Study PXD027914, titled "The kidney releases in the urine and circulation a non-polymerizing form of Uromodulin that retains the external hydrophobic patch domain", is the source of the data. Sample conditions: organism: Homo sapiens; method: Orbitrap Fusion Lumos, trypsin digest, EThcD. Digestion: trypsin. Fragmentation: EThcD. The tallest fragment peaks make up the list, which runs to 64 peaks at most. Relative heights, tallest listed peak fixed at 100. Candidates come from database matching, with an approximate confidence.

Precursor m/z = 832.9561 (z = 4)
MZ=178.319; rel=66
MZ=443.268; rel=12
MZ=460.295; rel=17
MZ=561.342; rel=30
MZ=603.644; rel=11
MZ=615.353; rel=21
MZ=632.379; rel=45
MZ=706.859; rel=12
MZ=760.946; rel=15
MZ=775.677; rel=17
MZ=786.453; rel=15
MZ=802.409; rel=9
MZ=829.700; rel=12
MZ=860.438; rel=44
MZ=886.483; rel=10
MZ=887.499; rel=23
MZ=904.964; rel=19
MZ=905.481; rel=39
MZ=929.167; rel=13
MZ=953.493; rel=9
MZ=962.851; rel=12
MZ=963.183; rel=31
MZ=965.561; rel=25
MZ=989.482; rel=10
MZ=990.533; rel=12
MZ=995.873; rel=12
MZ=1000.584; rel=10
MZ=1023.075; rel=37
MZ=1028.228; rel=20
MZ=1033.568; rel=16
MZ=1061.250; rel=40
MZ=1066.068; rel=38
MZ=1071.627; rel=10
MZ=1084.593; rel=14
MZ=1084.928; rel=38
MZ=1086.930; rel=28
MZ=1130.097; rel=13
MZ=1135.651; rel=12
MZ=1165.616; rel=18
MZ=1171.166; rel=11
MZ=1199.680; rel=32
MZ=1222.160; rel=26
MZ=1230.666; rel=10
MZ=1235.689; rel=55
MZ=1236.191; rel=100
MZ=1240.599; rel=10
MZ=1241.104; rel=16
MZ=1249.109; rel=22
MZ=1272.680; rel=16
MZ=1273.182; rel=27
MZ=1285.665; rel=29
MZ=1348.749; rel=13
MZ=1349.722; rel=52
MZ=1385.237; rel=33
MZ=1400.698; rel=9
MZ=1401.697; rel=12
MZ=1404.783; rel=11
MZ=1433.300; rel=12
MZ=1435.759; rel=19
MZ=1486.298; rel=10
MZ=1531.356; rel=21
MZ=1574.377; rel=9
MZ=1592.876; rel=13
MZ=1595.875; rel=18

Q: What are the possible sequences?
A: {"MVIVTAGPTIAQKPLPPPTDKPAEQPLGVPEH": 0.99}

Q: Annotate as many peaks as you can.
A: b4 (443.268), c4 (460.295), c5 (561.342), y17^3 (603.644), b6 (615.353), c6 (632.379), b15^2 (760.946), c8 (786.453), z8 (860.438), y25^3 (886.483), c9 (887.499), y17^2 (904.964), y26^3 (905.481), y27^3 (929.167), z18^2 (953.493), y28^3 (962.851), y28^3 isotope (963.183), c19^2 (965.561), z9 (989.482), z29^3 (990.533), y29^3 (995.873), c10 (1000.584), c20^2 (1023.075), z30^3 (1028.228), y30^3 (1033.568), z31^3 (1061.250), z20^2 (1066.068), c11 (1071.627), z21^2 (1130.097), c22^2 (1135.651), z22^2 (1165.616), c23^2 (1171.166), c12 (1199.680), z23^2 (1222.160), c24^2 (1235.689), c24^2 isotope (1236.191), z24^2 (1272.680), z24^2 isotope (1273.182), z12 (1285.665), z26^2 (1349.722), z27^2 (1385.237), z13 (1400.698), z13+1 (1401.697), c27^2 (1404.783), c28^2 (1433.300), z28^2 (1435.759), c30^2 (1531.356), c31^2 (1595.875)

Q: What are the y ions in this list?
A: y17, y25, y26, y27, y28, y29 and y30.

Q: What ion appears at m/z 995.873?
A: m/z 995.873, ion y29^3, the last 29 residues (VTAGPTIAQKPLPPPTDKPAEQPLGVPEH), charge 3+.